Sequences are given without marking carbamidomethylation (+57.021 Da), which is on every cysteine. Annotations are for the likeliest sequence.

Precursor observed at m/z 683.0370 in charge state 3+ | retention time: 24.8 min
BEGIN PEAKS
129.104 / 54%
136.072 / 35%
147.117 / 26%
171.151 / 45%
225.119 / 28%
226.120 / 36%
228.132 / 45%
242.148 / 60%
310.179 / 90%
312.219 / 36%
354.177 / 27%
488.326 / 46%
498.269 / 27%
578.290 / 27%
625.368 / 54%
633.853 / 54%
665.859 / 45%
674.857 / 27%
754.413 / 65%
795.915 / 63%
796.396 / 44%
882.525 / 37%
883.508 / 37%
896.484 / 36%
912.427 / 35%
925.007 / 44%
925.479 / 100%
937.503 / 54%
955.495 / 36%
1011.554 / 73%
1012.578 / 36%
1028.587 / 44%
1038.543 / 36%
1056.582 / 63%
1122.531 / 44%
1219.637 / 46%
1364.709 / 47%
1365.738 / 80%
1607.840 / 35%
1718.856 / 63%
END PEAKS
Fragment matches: 488.326: y4; 625.368: y5 +H; 754.413: y6 +E; 882.525: y7 +K; 1011.554: y8 +E; 1364.709: y11 +PQQ; 1607.840: y13 +QD; 1718.856: y14-NH3; 171.151: a2; 354.177: internal PQQ
Possible identities: {"VVLQQDPQQEKEHSILR": "high"}
Precursor mass error: +1.6 ppm | Intensity explained: 26% | Bond coverage: 7 of 16

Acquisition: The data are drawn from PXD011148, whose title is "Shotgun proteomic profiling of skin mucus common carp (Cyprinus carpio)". Material from Cyprinus carpio was analysed. Recorded for this sample: material: skin mucus; treatment: Ichthyophthirius multifiliis exposure by cohabitation; time: 9 days post-exposure; group: exposed 9 days. Proteolysis: trypsin. MS used: TripleTOF 5600.